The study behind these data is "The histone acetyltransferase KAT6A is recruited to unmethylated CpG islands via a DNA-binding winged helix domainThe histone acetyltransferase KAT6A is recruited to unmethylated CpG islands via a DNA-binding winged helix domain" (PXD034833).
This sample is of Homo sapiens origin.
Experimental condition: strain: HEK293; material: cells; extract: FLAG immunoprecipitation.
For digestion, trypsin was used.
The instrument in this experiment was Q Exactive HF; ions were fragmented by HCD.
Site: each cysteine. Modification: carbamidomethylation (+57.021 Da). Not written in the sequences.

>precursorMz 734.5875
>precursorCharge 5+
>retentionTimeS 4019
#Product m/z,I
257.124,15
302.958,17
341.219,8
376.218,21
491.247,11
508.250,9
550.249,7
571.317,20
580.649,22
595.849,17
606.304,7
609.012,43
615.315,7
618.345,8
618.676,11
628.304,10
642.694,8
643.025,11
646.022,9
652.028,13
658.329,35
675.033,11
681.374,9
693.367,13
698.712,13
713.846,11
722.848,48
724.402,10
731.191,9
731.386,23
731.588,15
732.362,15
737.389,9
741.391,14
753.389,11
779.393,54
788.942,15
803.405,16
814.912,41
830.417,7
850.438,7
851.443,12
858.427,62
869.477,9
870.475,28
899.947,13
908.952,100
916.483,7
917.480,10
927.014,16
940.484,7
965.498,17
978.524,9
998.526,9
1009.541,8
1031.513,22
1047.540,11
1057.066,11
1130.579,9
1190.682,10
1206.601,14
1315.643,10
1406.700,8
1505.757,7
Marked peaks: 376.218 -> y4, 491.247 -> y5, 628.304 -> y6, 741.391 -> y7, 869.477 -> y8, 998.526 -> y9, 1315.643 -> y12, 658.329 -> y12++, 722.848 -> y13++, 779.393 -> y14++, 814.912 -> y15++, 858.427 -> y16++, 908.952 -> y17++, 606.304 -> y17+++, 965.498 -> y18++, 940.484 -> y25+++, 508.250 -> b4, 737.389 -> b6, 1190.682 -> b10, 595.849 -> b10++, 788.942 -> b13++, 870.475 -> b14++, 580.649 -> b14+++, 927.014 -> b15++, 618.345 -> b15+++, 652.028 -> b16+++, 713.846 -> y13-H2O++, 899.947 -> y17-H2O++, 731.191 -> precursor-NH3^5, 341.219 -> int. QLV, 550.249 -> int. KEEY, 618.676 -> b15+++ isotope, 731.386 -> precursor-NH3^5 isotope, 731.588 -> precursor-NH3^5 2nd isotope
Interpretation: HLQETKLQLVKEEYITSALESTEEKLHDAASK
Confidence in the match: high
Competing matches: none close
Calculated monoisotopic mass: 3667.8945 Da; Precursor mass error: +1.8 ppm; Explained intensity: 65%; Protein match: Kinesin-like protein KIF11 (KIF11, P52732); Protein's organism: Homo sapiens; Measured neutral mass: 3667.901 Da; Residues the ladder does not order: H1-E4, T5-K6, Q8-V10, K11-E13, S21-E23, A29-K32